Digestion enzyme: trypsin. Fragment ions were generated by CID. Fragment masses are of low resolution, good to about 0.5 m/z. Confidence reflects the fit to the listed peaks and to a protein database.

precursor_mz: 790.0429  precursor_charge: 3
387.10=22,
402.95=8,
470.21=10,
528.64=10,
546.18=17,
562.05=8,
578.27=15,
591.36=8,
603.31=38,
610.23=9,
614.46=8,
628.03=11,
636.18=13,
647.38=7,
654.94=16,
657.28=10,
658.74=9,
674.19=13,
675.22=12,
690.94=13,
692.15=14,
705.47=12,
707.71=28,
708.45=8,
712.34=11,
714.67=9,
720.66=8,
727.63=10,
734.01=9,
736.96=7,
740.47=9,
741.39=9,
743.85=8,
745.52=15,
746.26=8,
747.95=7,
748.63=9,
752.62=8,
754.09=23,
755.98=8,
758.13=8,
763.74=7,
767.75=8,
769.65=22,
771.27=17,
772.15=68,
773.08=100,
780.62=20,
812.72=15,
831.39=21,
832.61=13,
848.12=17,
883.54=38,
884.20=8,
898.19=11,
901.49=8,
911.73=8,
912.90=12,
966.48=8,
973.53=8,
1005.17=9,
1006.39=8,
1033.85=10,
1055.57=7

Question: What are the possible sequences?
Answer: KVEDGEGAAGAAADAPAAAAAGGEGQR
Conf.: very strong

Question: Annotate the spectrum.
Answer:
ion	m/z
y5	546.18
y6 +G	603.31
y7 +A	674.19
y8 +A	745.52
y12	1055.57
b20++	848.12
b21++ +A	883.54
b24++ +GGE	1005.17
b18-H2O++	767.75

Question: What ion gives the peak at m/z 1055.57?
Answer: At m/z 1055.57 the ion is y12, which denotes the last 12 residues (PAAAAAGGEGQR), charge 1+.

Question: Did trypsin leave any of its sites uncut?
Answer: Missed after K1; count 1.

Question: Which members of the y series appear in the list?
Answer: y5, y6, y7, y8 and y12.

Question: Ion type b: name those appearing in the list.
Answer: b20, b21 and b24.